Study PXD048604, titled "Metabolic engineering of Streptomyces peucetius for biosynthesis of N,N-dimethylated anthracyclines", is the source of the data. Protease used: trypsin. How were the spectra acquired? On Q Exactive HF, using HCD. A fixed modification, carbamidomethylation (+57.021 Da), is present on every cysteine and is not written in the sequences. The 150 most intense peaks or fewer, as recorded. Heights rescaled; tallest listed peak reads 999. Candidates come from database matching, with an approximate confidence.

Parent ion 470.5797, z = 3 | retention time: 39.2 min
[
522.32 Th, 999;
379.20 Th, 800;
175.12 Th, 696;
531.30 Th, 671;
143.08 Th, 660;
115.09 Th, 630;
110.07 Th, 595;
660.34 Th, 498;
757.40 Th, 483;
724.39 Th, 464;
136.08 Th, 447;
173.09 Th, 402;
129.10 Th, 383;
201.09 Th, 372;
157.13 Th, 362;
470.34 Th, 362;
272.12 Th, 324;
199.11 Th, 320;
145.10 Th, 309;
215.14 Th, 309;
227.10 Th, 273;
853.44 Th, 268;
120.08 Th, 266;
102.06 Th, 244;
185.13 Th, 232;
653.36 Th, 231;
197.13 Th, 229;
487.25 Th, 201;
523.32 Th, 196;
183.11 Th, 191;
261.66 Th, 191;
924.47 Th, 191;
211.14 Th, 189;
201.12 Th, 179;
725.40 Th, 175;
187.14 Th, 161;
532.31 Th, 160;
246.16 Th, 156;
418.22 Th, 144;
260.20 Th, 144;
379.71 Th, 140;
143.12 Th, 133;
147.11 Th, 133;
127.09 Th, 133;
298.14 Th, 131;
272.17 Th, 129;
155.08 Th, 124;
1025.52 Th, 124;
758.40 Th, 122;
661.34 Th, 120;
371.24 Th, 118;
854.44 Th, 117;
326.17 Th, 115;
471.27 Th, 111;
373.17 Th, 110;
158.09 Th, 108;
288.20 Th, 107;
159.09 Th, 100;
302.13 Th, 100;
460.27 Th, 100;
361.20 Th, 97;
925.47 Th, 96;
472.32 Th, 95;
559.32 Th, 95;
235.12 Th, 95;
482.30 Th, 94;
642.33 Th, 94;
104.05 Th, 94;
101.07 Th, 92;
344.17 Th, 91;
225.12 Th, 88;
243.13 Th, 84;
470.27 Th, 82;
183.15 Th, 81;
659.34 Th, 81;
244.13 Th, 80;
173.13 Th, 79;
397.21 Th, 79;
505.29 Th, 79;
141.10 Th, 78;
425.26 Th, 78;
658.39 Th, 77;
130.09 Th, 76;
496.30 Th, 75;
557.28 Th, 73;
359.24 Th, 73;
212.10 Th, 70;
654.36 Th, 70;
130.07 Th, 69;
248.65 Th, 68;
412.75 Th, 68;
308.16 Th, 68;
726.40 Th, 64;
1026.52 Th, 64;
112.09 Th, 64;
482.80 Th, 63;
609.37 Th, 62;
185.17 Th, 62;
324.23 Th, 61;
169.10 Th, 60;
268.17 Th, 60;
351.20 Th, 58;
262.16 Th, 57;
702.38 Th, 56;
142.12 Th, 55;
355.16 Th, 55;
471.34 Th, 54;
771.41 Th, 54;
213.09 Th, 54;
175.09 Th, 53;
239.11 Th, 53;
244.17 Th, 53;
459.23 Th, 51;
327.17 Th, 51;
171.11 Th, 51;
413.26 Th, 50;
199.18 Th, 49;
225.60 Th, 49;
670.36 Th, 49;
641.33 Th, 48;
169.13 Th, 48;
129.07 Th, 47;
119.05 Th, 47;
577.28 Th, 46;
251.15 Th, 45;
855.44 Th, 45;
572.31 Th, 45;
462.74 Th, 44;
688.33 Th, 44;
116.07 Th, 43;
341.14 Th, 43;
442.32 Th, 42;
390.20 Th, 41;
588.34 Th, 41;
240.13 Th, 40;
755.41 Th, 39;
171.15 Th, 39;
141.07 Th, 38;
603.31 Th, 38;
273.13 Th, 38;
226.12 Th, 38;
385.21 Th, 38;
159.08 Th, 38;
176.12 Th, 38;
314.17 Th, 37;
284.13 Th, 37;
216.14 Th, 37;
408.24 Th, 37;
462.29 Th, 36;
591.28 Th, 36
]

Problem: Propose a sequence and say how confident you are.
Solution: AAELTAEAMPHLR - high

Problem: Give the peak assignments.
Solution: {"175.12": "y(1)", "288.20": "y(2)", "425.26": "y(3)", "522.32": "y(4)", "261.66": "y(4)^2+", "653.36": "y(5)", "724.39": "y(6)", "853.44": "y(7)", "924.47": "y(8)", "462.74": "y(8)^2+", "1025.52": "y(9)", "143.08": "b(2)", "272.12": "b(3)", "385.21": "b(4)", "158.09": "y(1)-NH3", "408.24": "y(3)-NH3", "505.29": "y(4)-NH3", "418.22": "y(7)-H2O^2+", "115.09": "a(2)", "244.13": "a(3)", "284.13": "int. TAE-H2O", "302.13": "int. TAE", "314.17": "int. AEL", "373.17": "int. TAEA", "102.06": "imm. E", "104.05": "imm. M", "110.07": "imm. H", "112.09": "imm. R-NH3", "176.12": "y(1) 13C", "262.16": "y(4)^2+ 13C", "273.13": "b(3) 13C", "523.32": "y(4) 13C", "654.36": "y(5) 13C", "725.40": "y(6) 13C", "726.40": "y(6) 13C2", "854.44": "y(7) 13C", "855.44": "y(7) 13C2", "925.47": "y(8) 13C", "1026.52": "y(9) 13C"}

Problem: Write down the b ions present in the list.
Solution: b2, b3 and b4.

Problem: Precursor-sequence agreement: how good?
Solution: Calculated m/z 470.5784 implies an error of +2.8 ppm.

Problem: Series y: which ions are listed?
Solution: y1, y2, y3, y4, y5, y6, y7, y8 and y9.

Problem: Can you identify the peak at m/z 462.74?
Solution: m/z 462.74 corresponds to y(8)^2+, i.e. the last 8 residues (AEAMPHLR), charge 2+.